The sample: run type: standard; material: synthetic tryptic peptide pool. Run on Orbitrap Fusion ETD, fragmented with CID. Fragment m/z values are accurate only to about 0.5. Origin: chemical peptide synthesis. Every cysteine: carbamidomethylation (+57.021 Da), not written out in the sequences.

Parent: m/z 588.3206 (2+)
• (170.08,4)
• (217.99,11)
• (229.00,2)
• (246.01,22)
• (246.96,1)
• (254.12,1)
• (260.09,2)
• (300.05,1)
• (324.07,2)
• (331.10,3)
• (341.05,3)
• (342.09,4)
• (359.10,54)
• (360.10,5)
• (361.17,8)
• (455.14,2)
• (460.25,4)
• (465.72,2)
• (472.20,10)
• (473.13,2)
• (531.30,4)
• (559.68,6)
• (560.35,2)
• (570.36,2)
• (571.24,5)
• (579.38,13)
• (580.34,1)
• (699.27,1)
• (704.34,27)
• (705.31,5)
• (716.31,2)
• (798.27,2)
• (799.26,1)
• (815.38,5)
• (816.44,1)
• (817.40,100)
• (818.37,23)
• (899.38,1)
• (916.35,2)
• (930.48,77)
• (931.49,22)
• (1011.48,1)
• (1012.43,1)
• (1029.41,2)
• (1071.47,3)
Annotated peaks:
260.09	y2
361.17	y3
460.25	y4
704.34	y6
817.40	y7
930.48	y8
531.30	y9²⁺
246.01	b2
359.10	b3
472.20	b4
716.31	b6
815.38	b7
916.35	b8
571.24	y5-H2O
229.00	b2-NH3
341.05	b3-H2O
342.09	b3-NH3
455.14	b4-NH3
1011.48	b9-H2O
217.99	a2
331.10	a3
579.38	precursor-H2O²⁺
360.10	b3 iso1
473.13	b4 iso1
705.31	y6 iso1
816.44	b7 iso1
818.37	y7 iso1
931.49	y8 iso1
Call: NMILDEVTLK
Match confidence: 99%
Molecular formula: C51H90N12O17S
Bonds covered: 7 of 9
Measured neutral mass: 1174.627 Da